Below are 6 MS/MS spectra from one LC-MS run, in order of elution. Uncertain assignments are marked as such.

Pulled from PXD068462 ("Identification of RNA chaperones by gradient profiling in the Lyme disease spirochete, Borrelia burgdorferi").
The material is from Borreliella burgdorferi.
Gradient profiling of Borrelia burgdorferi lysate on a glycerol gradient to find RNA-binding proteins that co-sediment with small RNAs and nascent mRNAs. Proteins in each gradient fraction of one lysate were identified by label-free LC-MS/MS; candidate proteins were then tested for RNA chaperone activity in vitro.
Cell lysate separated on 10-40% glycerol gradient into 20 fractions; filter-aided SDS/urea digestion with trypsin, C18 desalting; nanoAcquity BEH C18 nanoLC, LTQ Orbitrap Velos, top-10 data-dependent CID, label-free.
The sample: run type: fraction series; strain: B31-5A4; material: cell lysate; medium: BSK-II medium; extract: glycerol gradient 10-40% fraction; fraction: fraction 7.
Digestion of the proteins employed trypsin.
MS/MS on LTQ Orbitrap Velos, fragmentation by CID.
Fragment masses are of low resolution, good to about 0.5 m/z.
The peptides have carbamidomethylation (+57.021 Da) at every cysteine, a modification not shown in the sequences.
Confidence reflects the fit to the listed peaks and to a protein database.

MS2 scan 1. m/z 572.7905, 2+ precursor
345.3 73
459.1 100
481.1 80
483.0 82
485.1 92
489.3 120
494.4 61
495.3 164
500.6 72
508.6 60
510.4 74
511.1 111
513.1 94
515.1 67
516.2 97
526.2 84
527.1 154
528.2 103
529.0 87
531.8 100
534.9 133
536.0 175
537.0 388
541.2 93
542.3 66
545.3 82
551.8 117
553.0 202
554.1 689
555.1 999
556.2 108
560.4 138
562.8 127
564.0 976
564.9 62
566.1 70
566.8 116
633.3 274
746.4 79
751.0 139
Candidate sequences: unknown

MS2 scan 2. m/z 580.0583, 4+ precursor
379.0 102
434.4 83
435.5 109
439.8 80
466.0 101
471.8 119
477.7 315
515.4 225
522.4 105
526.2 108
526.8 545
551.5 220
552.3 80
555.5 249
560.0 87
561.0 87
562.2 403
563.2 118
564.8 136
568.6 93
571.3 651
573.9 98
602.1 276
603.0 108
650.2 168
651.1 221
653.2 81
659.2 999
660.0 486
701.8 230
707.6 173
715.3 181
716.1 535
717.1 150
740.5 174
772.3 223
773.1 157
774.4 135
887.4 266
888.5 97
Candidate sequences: no confident match

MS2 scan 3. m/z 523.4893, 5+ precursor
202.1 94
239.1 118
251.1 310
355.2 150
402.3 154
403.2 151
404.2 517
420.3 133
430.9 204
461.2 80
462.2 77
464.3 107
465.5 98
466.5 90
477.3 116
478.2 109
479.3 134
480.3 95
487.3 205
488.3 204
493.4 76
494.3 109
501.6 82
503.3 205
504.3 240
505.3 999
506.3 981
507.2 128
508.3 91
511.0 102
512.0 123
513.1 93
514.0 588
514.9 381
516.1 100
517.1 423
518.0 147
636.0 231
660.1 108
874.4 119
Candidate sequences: no peptide assigned

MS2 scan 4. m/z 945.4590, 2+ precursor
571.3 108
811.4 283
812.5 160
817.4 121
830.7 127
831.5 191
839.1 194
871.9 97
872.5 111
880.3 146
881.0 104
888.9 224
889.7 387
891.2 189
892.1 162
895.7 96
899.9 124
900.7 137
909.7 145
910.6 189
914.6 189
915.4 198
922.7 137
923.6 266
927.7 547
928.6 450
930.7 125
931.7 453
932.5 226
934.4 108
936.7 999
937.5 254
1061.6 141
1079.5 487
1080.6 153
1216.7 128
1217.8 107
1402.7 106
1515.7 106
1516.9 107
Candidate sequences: none found

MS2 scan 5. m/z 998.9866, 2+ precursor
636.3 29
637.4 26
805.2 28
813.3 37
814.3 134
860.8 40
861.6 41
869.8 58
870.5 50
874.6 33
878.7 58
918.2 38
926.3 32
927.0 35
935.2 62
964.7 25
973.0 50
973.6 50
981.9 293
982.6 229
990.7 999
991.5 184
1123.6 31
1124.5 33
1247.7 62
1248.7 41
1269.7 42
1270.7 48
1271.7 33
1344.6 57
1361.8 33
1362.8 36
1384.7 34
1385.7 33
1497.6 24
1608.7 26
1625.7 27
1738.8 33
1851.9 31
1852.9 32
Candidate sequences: unassigned

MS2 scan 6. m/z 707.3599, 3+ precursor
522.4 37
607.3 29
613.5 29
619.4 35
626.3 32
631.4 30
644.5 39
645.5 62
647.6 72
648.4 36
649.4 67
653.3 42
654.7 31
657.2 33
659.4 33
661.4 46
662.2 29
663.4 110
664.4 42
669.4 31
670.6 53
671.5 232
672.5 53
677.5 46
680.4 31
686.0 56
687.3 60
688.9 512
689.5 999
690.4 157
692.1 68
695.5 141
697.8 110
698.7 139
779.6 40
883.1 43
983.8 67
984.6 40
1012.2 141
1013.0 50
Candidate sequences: no reliable match